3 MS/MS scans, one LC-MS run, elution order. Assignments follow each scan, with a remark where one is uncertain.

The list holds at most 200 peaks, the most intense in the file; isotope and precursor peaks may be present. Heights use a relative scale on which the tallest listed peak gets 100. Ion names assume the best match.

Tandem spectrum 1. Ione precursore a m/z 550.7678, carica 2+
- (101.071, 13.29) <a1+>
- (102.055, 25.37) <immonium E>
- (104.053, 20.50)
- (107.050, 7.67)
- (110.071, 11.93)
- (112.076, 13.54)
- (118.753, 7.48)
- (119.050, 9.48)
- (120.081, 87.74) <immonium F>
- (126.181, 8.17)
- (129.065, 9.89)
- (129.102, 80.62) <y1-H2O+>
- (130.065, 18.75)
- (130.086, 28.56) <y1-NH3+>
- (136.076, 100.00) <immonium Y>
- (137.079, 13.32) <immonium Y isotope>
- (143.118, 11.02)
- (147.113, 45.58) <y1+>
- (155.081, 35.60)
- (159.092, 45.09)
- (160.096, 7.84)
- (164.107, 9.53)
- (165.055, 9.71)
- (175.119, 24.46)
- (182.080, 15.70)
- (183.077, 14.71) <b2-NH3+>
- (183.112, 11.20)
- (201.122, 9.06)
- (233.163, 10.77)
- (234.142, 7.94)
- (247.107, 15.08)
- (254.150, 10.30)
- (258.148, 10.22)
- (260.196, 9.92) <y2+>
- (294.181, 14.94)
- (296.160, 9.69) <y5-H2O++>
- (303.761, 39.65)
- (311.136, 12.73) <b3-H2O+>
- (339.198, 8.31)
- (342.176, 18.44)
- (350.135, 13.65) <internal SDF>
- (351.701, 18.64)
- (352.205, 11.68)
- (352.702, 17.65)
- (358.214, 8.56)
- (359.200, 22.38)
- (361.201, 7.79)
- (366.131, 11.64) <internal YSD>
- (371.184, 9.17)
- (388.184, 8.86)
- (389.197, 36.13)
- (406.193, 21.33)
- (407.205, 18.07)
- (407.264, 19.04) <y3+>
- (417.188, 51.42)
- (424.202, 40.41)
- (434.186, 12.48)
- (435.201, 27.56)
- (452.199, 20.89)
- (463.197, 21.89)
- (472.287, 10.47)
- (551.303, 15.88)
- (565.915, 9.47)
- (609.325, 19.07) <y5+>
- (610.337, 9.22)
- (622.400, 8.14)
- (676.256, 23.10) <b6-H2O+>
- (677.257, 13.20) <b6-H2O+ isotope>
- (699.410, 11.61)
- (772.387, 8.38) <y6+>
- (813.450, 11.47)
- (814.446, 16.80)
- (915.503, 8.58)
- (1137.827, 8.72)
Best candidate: QAEYSDFLK
Est. probability: 90%
Modified residues: none
Mass error: +2.2 ppm
Bond coverage: 5 of 8
Protein: cGMP-dependent protein kinase, isozyme 2 forms cD4/T1/T3A/T3B (for, Q03043)
Protein's organism: Drosophila melanogaster

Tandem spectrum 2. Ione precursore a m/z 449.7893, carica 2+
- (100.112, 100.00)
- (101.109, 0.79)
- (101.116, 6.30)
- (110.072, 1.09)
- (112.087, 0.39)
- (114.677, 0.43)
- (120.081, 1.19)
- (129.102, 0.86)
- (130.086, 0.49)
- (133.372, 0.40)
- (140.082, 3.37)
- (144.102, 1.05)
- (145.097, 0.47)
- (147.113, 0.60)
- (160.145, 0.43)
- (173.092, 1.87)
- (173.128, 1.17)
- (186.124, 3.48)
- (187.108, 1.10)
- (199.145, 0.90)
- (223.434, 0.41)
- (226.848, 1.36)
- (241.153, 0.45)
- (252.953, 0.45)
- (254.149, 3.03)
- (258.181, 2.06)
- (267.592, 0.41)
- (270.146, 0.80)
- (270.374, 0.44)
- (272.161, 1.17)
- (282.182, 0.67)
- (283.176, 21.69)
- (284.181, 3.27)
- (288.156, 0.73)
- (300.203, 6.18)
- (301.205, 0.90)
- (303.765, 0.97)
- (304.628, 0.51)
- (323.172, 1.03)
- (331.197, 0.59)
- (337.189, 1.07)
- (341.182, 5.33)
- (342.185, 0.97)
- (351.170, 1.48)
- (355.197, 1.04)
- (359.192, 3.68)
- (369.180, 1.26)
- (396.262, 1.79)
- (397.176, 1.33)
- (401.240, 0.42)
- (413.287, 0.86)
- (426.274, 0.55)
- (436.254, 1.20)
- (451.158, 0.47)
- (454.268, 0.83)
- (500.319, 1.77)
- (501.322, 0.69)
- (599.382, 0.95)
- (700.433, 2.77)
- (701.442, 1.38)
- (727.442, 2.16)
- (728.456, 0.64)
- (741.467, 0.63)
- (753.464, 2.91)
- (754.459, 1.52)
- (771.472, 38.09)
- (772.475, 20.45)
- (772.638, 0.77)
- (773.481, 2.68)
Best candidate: no peptide assigned

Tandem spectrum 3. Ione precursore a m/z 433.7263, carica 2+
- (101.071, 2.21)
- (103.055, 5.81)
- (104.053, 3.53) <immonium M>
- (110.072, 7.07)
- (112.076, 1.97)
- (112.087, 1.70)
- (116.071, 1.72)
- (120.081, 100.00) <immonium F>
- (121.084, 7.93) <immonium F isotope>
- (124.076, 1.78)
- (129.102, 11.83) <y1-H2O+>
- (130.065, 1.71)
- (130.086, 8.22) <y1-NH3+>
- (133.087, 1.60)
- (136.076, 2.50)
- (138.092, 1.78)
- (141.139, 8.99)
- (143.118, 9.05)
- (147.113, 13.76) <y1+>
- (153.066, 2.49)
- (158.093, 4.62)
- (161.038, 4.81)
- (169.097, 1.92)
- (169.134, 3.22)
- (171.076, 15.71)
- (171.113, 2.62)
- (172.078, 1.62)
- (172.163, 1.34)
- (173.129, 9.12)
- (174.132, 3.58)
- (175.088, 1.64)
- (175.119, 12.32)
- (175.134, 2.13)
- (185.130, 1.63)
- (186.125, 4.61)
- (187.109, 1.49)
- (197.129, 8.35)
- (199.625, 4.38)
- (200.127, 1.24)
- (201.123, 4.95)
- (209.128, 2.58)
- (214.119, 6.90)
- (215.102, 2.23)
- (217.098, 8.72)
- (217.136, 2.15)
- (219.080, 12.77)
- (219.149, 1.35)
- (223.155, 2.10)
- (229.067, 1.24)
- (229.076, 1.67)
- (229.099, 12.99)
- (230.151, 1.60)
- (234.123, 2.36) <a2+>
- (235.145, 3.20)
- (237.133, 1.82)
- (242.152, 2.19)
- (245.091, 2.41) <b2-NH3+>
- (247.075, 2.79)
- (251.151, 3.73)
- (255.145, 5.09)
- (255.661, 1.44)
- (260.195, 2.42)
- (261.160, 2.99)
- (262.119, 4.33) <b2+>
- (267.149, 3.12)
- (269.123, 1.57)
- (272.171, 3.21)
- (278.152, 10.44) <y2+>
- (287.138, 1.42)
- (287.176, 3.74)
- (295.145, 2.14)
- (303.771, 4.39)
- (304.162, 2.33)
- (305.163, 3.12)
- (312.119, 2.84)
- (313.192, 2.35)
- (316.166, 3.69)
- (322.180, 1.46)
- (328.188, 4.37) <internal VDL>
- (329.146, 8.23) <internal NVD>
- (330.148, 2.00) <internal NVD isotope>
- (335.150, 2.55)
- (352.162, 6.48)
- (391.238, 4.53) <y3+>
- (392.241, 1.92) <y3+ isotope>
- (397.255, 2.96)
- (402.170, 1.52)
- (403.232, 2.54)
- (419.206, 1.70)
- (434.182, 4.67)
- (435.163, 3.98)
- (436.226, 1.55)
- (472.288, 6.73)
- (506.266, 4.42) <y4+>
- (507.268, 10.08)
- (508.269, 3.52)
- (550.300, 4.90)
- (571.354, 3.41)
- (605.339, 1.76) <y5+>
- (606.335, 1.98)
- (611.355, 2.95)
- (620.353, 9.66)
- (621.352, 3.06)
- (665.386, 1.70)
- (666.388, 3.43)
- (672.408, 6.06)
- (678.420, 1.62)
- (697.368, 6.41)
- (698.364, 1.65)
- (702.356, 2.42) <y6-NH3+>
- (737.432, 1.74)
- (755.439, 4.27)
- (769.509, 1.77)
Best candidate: FNVDLMK
Est. probability: 80%
Close rivals: anything else, 20%

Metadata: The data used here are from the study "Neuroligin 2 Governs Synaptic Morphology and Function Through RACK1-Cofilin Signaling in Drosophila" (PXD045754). Taxonomy: Drosophila melanogaster. Conditions of this sample: extract: affinity pull-down. Digestion enzyme: trypsin. Tandem mass spectra were obtained on Q Exactive by means of HCD fragmentation.